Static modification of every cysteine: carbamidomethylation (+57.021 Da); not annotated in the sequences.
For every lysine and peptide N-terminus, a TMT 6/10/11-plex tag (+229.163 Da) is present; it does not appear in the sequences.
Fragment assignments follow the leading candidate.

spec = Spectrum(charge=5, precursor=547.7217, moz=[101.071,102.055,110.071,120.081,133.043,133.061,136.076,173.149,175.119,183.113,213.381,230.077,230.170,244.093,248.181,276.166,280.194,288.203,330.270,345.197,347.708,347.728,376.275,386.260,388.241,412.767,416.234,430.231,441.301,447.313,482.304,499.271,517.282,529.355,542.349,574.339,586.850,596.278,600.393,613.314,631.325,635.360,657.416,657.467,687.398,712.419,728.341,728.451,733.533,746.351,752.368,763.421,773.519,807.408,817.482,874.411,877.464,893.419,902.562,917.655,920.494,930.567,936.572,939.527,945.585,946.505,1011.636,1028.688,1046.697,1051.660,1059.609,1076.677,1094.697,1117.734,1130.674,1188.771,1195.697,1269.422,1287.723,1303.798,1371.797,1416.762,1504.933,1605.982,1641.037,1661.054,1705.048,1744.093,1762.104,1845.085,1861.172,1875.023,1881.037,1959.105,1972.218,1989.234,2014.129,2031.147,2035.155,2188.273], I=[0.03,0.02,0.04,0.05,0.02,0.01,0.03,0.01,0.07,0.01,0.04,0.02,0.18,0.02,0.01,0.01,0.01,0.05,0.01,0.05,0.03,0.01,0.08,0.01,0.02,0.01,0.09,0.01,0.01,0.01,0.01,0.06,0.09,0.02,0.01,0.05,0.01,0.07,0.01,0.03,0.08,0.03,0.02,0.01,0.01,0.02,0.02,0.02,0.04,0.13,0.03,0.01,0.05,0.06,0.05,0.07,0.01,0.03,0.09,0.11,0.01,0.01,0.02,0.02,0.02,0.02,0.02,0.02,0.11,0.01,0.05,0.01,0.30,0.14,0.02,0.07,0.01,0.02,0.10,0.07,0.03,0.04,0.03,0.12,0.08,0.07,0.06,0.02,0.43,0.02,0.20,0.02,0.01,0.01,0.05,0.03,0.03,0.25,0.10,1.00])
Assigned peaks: 101.071 [imm(Q)], 102.055 [imm(E)], 230.170 [tag ion], 345.197 [b1], 376.275 [y1], 388.241 [a2], 416.234 [b2], 499.271 [b3-H2O], 517.282 [b3], 574.339 [internal TKD], 613.314 [b4-H2O], 631.325 [b4], 728.341 [b5-H2O], 733.533 [y2], 746.351 [b5], 874.411 [b6], 917.655 [y4], 1028.688 [y5-H2O], 1046.697 [y5], 1117.734 [y6], 1188.771 [y7], 1195.697 [y16^2], 1303.798 [y8], 1661.054 [y9], 1744.093 [y10-H2O], 1762.104 [y10], 1861.172 [y11], 1972.218 [y12-NH3], 1989.234 [y12]
Hits:
1) DATNDQVTKDAAEAIKK (near certain, 99%)
Elemental formula: C107[13C]16H208N26[15N]4O38
Calculated monoisotopic mass: 2733.5684 Da
Explained intensity: 40%
Bond coverage: 15 of 16
Taxon: Homo sapiens
Neutral mass: 2733.572 Da

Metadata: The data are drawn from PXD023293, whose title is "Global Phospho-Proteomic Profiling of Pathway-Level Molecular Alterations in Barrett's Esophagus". Species of origin: Homo sapiens. Sample details: material: esophageal biopsy; multiplexed: Barrett's esophagus, paired adjacent normal and non-Barrett's control biopsies. The proteins had been digested by trypsin. The data come from Q Exactive HF-X. Fragment peaks have been charge-reduced to 1+ wherever their charge could be determined.